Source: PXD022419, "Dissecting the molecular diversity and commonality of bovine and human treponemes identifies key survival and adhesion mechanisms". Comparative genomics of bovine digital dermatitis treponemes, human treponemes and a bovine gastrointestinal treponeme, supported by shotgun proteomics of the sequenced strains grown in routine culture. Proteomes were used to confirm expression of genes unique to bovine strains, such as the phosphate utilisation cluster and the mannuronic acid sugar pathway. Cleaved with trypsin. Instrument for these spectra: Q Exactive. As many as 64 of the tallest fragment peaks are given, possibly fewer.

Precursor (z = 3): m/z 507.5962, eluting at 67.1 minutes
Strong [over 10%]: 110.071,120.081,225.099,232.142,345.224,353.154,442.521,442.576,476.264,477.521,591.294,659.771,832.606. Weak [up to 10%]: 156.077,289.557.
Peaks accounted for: 232.142 [y2 +GR] | 345.224 [y3 +L] | 476.264 [y4 +M] | 591.294 [y5 +D] | 225.099 [b2 +SH] | 353.154 [b3 +Q] | 110.071 [imm(H)] | 120.081 [imm(F)]
Candidate: SHQFLLGFDMLGR
Confidence in the match: 99%
PTMs: none
Mass error: +4.1 ppm
Share of listed intensity explained: 71%
Bond coverage: 6 of 12
From protein: Transglutaminase-like domain-containing protein (HMPREF9195_00660, A0AA87TFU8)
Protein positions: 247-259
Precursor neutral mass: 1519.767 Da
Residues the ladder does not order: S1-H2, F4-F8, G12-R13